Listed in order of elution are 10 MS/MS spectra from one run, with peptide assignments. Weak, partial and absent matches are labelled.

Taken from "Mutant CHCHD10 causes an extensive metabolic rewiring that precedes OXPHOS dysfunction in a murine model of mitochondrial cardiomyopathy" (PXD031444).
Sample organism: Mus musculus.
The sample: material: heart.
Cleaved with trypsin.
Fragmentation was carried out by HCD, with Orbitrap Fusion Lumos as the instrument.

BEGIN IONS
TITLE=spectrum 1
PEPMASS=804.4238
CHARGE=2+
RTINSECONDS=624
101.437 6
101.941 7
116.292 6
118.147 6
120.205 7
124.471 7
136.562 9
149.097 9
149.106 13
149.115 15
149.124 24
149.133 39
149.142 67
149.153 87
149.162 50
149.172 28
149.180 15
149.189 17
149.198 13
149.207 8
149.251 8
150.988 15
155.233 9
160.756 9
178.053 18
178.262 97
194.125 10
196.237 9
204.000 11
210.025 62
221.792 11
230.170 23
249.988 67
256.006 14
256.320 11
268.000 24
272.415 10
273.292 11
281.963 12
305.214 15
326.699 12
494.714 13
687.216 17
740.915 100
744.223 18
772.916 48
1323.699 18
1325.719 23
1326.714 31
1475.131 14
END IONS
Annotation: none made
Top hit: unknown
Observed mass: 1606.833 Da

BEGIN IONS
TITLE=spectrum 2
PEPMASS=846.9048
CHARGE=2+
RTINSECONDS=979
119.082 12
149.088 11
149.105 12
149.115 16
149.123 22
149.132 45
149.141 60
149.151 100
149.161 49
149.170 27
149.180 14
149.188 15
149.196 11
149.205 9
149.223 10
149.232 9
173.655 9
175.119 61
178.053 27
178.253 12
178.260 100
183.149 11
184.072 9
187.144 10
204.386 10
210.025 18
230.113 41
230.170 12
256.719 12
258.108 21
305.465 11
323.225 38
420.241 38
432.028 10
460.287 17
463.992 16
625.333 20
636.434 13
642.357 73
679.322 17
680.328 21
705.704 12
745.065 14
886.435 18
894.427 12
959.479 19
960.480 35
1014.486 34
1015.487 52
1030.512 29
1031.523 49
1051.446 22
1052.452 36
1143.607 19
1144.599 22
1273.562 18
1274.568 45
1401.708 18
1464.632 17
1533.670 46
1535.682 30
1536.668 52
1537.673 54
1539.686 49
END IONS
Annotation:
| m/z | ion |
|---|---|
| 175.119 | y1+ |
| 420.241 | b1+ |
| 625.333 | y5-NH3+ |
| 642.357 | y5+ |
| 679.322 | b4+ |
| 1014.486 | y8+ |
| 1051.446 | b7+ |
| 1273.562 | y11+ |
Top hit: [TMTpro]-DSGDENEPIQER - 60%
Observed mass: 1691.795 Da

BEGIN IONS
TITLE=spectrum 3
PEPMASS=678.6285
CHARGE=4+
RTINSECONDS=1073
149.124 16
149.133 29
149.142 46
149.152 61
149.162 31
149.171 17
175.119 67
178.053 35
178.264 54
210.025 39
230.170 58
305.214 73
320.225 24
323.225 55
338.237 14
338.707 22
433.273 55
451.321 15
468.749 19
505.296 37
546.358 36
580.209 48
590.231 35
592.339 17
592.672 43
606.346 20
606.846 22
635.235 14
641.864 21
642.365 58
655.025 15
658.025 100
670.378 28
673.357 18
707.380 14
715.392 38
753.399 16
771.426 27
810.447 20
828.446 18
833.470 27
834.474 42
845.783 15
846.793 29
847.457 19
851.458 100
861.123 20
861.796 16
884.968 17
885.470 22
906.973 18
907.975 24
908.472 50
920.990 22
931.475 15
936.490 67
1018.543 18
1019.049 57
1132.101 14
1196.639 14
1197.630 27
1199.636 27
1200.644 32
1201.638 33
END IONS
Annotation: none made
Top hit: unidentified
Observed mass: 2710.485 Da

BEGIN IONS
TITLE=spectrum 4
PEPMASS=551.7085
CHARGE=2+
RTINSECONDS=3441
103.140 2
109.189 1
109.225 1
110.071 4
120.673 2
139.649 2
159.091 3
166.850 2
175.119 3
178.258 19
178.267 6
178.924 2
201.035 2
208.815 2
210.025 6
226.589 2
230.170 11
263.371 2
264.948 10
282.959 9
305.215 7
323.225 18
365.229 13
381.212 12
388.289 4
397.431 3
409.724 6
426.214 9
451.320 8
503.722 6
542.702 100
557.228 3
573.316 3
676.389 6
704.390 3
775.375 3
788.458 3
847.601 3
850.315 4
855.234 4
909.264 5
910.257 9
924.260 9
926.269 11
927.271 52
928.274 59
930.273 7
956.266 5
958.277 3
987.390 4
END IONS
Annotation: none made
Top hit: unassigned
Observed mass: 1101.402 Da

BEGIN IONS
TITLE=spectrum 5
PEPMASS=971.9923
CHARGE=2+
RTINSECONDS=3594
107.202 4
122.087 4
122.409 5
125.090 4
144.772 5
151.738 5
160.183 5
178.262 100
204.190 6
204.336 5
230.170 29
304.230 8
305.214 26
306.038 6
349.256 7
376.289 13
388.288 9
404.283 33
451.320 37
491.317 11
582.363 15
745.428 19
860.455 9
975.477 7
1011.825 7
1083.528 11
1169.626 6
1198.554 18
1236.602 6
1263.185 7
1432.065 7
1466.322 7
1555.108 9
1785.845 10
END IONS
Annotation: none made
Top hit: not identified
Observed mass: 1941.970 Da

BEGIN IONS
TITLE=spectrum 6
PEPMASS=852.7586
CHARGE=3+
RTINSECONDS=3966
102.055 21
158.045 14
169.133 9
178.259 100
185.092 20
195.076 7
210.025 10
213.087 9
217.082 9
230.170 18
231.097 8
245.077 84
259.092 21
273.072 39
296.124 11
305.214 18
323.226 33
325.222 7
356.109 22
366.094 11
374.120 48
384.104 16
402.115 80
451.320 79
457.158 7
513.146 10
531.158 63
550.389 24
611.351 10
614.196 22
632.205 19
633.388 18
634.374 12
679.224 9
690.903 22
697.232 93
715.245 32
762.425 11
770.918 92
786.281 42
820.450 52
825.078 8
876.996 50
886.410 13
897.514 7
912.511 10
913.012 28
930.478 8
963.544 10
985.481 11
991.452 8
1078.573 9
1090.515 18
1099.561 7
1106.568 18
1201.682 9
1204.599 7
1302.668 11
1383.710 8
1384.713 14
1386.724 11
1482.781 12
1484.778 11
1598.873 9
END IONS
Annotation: none made
Top hit: not identified
Observed mass: 2555.254 Da

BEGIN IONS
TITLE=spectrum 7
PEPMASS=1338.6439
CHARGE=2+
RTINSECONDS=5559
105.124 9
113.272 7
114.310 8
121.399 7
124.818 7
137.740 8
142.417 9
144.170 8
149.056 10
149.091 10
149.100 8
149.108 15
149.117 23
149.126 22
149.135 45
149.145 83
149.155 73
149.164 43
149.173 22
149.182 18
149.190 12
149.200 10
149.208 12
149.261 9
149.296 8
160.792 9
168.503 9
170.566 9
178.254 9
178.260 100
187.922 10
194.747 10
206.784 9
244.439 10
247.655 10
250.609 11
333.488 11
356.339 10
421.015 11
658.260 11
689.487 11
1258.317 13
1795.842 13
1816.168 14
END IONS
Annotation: none made
Top hit: not identified
Observed mass: 2675.273 Da

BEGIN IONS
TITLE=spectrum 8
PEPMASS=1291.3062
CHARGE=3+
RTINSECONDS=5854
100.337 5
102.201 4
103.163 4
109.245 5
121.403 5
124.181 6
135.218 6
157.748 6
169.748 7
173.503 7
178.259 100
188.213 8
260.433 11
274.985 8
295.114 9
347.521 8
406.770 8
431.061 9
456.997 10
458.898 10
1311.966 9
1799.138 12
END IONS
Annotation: none made
Top hit: unidentified
Observed mass: 3870.897 Da

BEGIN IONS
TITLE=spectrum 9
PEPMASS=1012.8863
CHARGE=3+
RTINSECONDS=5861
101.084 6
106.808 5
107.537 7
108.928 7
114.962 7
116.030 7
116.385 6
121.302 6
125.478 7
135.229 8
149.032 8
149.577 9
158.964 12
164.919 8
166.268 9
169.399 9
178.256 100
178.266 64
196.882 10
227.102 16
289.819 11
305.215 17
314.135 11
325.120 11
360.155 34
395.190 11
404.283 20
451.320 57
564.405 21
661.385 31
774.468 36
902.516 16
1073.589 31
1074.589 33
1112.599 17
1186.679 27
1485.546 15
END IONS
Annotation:
| m/z | ion |
|---|---|
| 305.215 | whole tag |
| 314.135 | int(PES) |
| 360.155 | int(PFD) |
| 404.283 | b1+ |
| 451.320 | y1+ |
| 564.405 | y2+ |
| 661.385 | b3+ |
| 774.468 | b4+ |
| 1073.589 | b7+ |
| 1074.589 | b7+ iso1 |
| 1186.679 | b8+ |
Top hit: [TMTpro]-VQELQGNLPFDPESVSVEEALK[TMTpro] - 90%
Cleavages seen: 7 of 21; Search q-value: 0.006; Observed mass: 3035.637 Da

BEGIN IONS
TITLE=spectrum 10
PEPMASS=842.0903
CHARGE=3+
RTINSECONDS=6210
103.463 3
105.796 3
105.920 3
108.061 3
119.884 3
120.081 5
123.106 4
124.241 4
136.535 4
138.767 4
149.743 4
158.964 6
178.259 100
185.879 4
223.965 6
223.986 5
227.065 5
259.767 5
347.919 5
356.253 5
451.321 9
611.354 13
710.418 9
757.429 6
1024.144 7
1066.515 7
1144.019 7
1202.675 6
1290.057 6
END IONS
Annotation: none made
Top hit: unknown
Observed mass: 2523.249 Da